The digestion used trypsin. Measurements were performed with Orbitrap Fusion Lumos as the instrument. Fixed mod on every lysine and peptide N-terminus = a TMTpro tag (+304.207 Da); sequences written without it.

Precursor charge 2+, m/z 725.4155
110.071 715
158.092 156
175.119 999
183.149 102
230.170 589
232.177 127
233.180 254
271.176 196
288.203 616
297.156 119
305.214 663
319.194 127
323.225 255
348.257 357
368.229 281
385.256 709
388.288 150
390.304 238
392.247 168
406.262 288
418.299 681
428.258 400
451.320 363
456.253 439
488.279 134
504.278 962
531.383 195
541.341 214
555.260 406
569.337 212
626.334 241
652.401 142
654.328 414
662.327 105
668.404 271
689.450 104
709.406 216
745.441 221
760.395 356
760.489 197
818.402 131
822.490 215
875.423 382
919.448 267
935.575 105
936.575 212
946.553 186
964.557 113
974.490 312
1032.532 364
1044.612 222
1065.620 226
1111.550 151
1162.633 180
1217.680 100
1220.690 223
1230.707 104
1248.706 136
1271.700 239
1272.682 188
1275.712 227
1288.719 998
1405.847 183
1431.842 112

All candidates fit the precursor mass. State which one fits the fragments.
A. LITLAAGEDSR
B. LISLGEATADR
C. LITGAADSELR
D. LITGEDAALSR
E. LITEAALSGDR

Answer: C, LITGAADSELR.

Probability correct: 99%
Marked peaks: y1 +R at 175.119, y2 +L at 288.203, y4 +SE at 504.278, y8 at 818.402, y9 +T at 919.448, y10 +I at 1032.532, b1 +L at 418.299, b2 +I at 531.383, b4 +TG at 689.450, b5 +A at 760.489, b7 +AD at 946.553, b9 +SE at 1162.633, b10 +L at 1275.712, y1-NH3 at 158.092, y2-NH3 at 271.176, a1 at 390.304, tag ion at 305.214